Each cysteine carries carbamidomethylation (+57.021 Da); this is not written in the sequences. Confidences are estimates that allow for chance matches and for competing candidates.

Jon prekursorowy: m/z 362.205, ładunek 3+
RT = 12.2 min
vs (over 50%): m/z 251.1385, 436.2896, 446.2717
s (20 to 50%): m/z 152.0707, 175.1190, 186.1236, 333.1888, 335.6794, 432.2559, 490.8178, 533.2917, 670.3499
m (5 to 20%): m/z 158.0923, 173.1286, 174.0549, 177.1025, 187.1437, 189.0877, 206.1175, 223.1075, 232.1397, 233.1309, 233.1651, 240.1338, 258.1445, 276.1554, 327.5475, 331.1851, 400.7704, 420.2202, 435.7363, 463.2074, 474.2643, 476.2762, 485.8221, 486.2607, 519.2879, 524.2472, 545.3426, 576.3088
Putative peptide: LTSLHGSIEK
Chance of being right: 99%
Monoisotopic mass: 1083.5924 Da
Explained intensity: 17%
Bonds covered: 5 of 9
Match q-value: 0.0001
Precursor neutral mass: 1083.593 Da
Stretches of unproven order: S3-L4, G6-I8, E9-K10
Peak assignments:
* 187.1437 = a(2)
* 258.1445 = y(2)-H2O
* 276.1554 = y(2)
* 335.6794 = y(6)++
* 435.7363 = y(8)++
* 486.2607 = y(9)++
* 533.2917 = y(5)
* 670.3499 = y(6)

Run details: The sample was prepared from Nicotiana benthamiana. The protein sample was treated with trypsin for digestion. Acquisition: HCD on Q Exactive.